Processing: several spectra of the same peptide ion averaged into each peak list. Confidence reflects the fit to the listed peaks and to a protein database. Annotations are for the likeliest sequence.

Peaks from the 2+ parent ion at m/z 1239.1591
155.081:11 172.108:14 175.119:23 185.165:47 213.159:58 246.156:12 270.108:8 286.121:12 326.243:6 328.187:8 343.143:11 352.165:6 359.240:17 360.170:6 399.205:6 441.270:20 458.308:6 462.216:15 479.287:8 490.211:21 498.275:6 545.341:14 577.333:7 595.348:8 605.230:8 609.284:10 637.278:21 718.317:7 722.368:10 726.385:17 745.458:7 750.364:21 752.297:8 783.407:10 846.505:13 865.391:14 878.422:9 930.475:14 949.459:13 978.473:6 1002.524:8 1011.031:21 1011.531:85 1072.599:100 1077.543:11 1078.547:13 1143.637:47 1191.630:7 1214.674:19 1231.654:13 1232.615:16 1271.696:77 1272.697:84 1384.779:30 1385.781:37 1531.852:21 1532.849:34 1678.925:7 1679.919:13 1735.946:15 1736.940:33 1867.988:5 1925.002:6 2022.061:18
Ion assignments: 1072.599 -> y10+, 1272.697 -> y13+ 13C, 1271.696 -> y13+, 213.159 -> b2+, 185.165 -> a2+, 1143.637 -> y11+, 1385.781 -> y14+ 13C, 1532.849 -> y15+ 13C, 1384.779 -> y14+, 175.119 -> y1+, 1531.852 -> y15+, 441.270 -> b4+, 1214.674 -> y12+, 359.240 -> y3+, 1735.946 -> y17+, 545.341 -> y5+, 1679.919 -> y16+ 13C, 846.505 -> y8+, 246.156 -> y2+, 155.081 -> int(PG), 595.348 -> b6+, 270.108 -> int(DPG), 328.187 -> int(VLD), 745.458 -> y7+, 1678.925 -> y16+, 577.333 -> b6-H2O+, 326.243 -> b3+, 352.165 -> int(GFF), 458.308 -> y4+
Best candidate: LVLDPGM[Oxidation]GFFLGAAPETSLSVLAR - 99%
Chemical formula: C113H181N27O33S | Share of listed intensity explained: 60% | Cleavages seen: 19 of 23

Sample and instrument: Sample: Escherichia coli. Fragmentation was done with HCD.